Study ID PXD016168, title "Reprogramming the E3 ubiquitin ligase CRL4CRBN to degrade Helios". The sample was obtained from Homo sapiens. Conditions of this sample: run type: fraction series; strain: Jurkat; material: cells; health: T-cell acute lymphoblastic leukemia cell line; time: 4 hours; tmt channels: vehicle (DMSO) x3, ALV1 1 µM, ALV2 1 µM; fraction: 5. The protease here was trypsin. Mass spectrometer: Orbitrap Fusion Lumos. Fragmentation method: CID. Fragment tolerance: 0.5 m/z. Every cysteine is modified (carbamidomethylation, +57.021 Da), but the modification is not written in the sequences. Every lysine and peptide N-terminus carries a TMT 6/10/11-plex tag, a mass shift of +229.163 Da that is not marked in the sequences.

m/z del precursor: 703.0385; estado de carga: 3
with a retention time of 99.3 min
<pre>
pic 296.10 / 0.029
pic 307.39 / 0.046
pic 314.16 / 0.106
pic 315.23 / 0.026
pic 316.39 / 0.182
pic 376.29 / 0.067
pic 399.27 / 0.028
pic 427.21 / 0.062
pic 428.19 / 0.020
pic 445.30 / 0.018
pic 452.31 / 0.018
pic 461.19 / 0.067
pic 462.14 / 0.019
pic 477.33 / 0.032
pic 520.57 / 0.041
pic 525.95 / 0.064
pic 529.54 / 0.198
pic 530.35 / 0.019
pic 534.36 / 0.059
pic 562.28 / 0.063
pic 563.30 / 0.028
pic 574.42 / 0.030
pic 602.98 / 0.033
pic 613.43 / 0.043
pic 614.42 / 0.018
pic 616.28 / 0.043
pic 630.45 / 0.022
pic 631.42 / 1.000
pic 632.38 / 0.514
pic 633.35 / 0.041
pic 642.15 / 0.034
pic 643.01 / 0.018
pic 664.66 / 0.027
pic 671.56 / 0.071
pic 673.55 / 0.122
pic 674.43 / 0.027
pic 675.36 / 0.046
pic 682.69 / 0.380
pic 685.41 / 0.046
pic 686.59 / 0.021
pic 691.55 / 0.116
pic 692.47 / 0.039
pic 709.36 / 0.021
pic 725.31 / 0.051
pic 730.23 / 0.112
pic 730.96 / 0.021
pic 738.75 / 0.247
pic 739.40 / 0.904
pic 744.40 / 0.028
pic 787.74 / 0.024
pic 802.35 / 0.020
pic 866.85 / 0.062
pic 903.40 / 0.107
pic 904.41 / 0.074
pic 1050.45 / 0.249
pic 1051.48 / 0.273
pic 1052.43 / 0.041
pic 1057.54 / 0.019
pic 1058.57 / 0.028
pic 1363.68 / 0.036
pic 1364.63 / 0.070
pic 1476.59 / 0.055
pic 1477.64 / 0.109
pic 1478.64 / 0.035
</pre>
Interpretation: GSSTPDEFPTDIPGTK
Est. probability: 99%
PTMs: only the fixed ones; Chemical formula: C87[13C]8H149N19[15N]2O32; Theoretical neutral mass: 2106.0887 Da; Precursor error: +2.4 ppm; Intensity explained: 59%; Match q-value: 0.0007; Protein: Eukaryotic translation initiation factor 2 subunit 3 (EIF2S3, P41091); Precursor neutral mass: 2106.094 Da; Order taken from the database: G1-S3, P5-E7, T10-D11
Fragment matches:
- y4, 631.42
- y4 iso1, 632.38
- b11 2+, 682.69
- b8, 1050.45
- b12 2+, 738.75
- y8 2+, 529.54
- y4 2+, 316.39
- b11-H2O 2+, 673.55
- b12-H2O 2+ or b12-NH3 2+, 730.23
- b7, 903.40
- b7 iso1, 904.41
- y1, 376.29
- b3, 461.19
- b8 2+, 525.95
- b4, 562.28
- y3, 534.36
- b12, 1476.59
- y4-H2O, 613.43
- b11, 1363.68
- y9 2+, 602.98
- y2, 477.33
- b9 2+, 574.42
- b4 iso1, 563.30
- y5, 744.40
- y8, 1057.54
- b3 iso1, 462.14
- y4-H2O iso1, 614.42